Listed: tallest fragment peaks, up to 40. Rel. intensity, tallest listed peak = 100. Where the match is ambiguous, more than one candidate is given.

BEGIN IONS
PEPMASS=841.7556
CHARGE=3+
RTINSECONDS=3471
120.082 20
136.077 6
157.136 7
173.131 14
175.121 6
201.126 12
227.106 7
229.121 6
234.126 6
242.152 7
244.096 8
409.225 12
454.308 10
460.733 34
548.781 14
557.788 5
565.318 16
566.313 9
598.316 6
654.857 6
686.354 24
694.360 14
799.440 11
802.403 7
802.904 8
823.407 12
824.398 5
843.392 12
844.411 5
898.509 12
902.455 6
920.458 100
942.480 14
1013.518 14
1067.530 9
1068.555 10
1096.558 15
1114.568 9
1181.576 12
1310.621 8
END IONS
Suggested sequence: TVDLHNYVATVENFPEEGVSFR - confident, 99%
PTMs: none; Precursor mass error: +14.7 ppm; Bond coverage: 13 of 21; Protein match: Adenine phosphoribosyltransferase (apt, A0ABM9V232); Location: 2-23; Order taken from the database: T1-V2, D3-V8, G18-V19, S20-F21
Fragment matches:
- y(8)+, 920.458
- y(8)++, 460.733
- imm(F), 120.082
- y(5)+, 565.318
- b(10)-H2O+, 1096.558
- b(8)+, 942.480
- b(9)+, 1013.518
- b(10)-H2O++, 548.781
- y(6)+, 694.360
- a(2)+, 173.131
- y(3)+, 409.225
- y(7)+, 823.407
- b(2)+, 201.126
- y(10)+, 1181.576
- b(10)+, 1114.568
- y(9)+, 1067.530
- y(11)+, 1310.621
- b(14)++ iso1, 802.904
- int. EN, 244.096
- int. PE, 227.106
- b(14)++, 802.403
- y(1)+, 175.121
- int. DL, 229.121
- b(11)-H2O++, 598.316
- y(8)-H2O+, 902.455
- imm(Y), 136.077
- b(10)++, 557.788

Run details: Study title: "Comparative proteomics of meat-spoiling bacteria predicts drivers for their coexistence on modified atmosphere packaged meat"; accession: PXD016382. Sample details: material: bacterial cells; medium: meat simulation medium; time: exponential growth phase. Enzymatic digestion was performed using trypsin. Fragmentation by HCD; spectra measured on Q Exactive HF-X.